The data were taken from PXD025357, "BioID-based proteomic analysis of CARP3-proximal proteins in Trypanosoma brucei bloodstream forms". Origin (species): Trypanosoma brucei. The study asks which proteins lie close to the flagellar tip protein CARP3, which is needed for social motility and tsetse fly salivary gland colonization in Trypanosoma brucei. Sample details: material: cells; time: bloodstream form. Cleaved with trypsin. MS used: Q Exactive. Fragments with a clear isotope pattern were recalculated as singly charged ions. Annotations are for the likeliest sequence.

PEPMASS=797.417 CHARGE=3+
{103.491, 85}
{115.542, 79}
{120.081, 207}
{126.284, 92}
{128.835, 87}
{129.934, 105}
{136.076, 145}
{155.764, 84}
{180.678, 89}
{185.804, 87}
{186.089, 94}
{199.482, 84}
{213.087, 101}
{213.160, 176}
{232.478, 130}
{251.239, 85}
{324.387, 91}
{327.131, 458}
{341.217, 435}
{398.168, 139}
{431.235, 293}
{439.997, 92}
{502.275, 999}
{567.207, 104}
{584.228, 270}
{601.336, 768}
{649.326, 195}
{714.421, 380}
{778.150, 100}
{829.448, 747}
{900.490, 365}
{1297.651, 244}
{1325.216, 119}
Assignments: 431.24 (y4) | 502.28 (y5) | 601.34 (y6) | 714.42 (y7) | 829.45 (y8) | 900.49 (y9) | 1297.65 (y13) | 649.33 (y13++) | 213.16 (b2) | 341.22 (b3) | 186.09 (NA internal) | 213.09 (PD internal) | 327.13 (PDN internal) | 398.17 (PDNA internal) | 584.23 (PDNAAD internal) | 120.08 (F immonium) | 136.08 (Y immonium)
What it could be: {"VIQYTFLDIPDNAADLVANAAR": "90%"}
Chemical formula: C107H168N28O34; Share of listed intensity explained: 80%; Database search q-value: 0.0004; Species: Trypanosoma brucei; Residues the ladder does not order: V1-I2, Y4-I9, P10-A13, N19-R22